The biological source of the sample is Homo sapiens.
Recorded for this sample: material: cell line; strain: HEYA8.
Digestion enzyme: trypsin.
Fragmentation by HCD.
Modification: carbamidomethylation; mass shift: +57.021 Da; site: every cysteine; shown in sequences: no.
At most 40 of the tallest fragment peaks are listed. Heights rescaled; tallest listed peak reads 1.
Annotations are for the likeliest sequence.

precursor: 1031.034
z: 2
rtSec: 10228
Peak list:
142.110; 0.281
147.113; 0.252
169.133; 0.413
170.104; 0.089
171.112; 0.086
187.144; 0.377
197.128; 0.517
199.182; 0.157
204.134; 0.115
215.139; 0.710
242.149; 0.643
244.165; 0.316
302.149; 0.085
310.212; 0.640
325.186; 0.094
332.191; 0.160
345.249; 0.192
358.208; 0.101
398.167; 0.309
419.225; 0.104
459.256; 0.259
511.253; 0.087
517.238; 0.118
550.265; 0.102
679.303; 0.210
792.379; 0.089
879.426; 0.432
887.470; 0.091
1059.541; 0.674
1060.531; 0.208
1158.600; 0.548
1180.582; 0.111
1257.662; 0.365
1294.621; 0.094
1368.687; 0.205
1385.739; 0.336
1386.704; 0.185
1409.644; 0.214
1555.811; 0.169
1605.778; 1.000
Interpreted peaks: 147.11 (y1 +K); 419.23 (y4 +GTN); 550.27 (y5 +M); 679.30 (y6 +Q(deam)); 792.38 (y7 +L); 879.43 (y8 +S); 1180.58 (y11 +STI); 1294.62 (y12 +N); 1409.64 (y13 +D); 1605.78 (y15 +PV); 215.14 (b2 +LT); 197.13 (b2-H2O); 310.21 (b3-H2O); 187.14 (a2); 242.15 (internal-LQ); 325.19 (internal-QPV)
Top hit: LTLQPVDNSTISLQ(deam)MGTNK, very strong
Elemental formula: C87H149N23O32S | Monoisotopic mass: 2060.0460 Da | Intensity explained: 50% | Taxon: Homo sapiens